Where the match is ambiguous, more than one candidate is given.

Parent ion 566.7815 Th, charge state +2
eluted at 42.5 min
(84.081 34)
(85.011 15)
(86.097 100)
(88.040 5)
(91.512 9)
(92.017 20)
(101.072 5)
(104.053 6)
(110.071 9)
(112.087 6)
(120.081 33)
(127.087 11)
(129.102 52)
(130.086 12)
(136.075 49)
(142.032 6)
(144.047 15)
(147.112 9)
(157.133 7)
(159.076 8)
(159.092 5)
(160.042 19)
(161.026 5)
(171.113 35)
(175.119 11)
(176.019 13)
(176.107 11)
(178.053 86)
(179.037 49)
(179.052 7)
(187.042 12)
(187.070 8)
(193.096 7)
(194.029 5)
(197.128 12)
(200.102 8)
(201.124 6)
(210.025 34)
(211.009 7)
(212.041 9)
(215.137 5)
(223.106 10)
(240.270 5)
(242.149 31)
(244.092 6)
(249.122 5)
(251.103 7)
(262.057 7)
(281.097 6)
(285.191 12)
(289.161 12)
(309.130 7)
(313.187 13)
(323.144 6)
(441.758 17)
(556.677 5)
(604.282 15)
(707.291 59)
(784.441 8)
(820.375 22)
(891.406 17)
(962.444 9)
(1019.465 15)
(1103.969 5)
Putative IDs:
  LGAAICWENR 0.50
  IGAAICWENR 0.50
Measured neutral mass: 1131.548 Da
Ion assignments for the first candidate: 175.119 is y(1) | 289.161 is y(2) | 604.282 is y(4) | 707.291 is y(5) | 820.375 is y(6) | 891.406 is y(7) | 962.444 is y(8) | 1019.465 is y(9) | 171.113 is b(2) | 242.149 is b(3) | 313.187 is b(4) | 285.191 is a(4) | 200.102 is GAA internal | 86.097 is imm L/I | 112.087 is imm R-NH3 | 159.092 is imm W

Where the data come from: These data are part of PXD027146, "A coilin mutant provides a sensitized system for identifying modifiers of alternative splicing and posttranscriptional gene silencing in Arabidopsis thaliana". Sample: Arabidopsis thaliana. Recorded for this sample: strain: Col-0; material: seedlings; time: 2 weeks old. Enzymatic digestion was performed using trypsin. For these measurements the instrument was Q Exactive and fragmentation was done by HCD.